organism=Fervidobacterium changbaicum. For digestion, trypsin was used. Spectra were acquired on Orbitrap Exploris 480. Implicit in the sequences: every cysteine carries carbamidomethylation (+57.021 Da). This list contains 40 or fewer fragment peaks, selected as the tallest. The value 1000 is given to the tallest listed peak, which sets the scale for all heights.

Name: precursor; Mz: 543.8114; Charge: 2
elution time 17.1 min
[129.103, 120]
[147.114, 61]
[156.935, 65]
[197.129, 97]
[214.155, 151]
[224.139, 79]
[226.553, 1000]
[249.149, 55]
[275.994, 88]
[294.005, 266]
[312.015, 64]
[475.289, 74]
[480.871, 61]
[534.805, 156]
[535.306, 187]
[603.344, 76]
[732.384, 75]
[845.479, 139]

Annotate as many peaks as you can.
- y(1), 147.114
- y(4), 475.289
- y(5), 603.344
- y(6), 732.384
- y(7), 845.479
- y(1)-18, 129.103
- b(2)-18, 224.139
- a(2), 214.155
- parent-18^2, 534.805
- parent-17^2, 535.306

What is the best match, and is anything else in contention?
QLLEQAKEK
Reliability: very high, 99%
Next best: -